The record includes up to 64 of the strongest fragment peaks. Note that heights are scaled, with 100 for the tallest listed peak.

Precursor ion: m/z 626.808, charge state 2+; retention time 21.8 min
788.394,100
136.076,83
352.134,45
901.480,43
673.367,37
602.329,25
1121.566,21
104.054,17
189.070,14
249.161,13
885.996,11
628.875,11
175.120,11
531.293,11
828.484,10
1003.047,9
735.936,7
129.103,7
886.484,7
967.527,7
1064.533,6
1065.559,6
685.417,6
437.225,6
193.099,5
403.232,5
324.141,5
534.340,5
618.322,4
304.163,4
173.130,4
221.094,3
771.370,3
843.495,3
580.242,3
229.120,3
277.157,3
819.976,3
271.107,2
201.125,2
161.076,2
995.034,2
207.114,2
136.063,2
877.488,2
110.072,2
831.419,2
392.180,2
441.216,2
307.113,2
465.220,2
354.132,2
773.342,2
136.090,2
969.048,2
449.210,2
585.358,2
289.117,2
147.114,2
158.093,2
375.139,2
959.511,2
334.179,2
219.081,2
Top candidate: MGYIDAAQVER (firm, 99%)
Share of listed intensity explained: 77%
Backbone bonds with an ion: 10 of 10
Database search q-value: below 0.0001
Protein: Glucose-1-phosphate thymidylyltransferase (rfbA, A0A4P6HIC6)
Location: 258-268
Precursor neutral mass: 1251.601 Da
Order not shown by the fragments: none
Annotation: 104.054: immonium M | 136.076: immonium Y | 158.093: y1-NH3+ | 161.076: a2+ | 175.120: y1+ | 189.070: b2+ | 193.099: internal GY-CO | 201.125: internal ID-CO | 221.094: internal GY | 229.120: internal ID | 249.161: internal YI-CO | 277.157: internal YI | 304.163: y2+ | 324.141: a3+ | 334.179: internal GYI | 352.134: b3+ | 403.232: y3+ | 437.225: a4+ | 465.220: b4+ | 531.293: y4+ | 580.242: b5+ | 602.329: y5+ | 673.367: y6+ | 771.370: y7-NH3+ | 788.394: y7+ | 901.480: y8+ | 1064.533: y9+ | 1121.566: y10+

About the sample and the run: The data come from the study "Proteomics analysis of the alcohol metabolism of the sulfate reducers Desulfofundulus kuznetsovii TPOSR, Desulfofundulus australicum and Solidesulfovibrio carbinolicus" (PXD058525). Mid-exponential cells pelleted, sonicated, reduced (DTT), urea-denatured, acrylamide-alkylated, protein aggregation capture on magnetic beads, on-bead trypsin digestion, C8 cleanup; label-free nLC-MS/MS on Orbitrap Exploris 480. enzyme=trypsin. Acquisition: HCD on Orbitrap Exploris 480.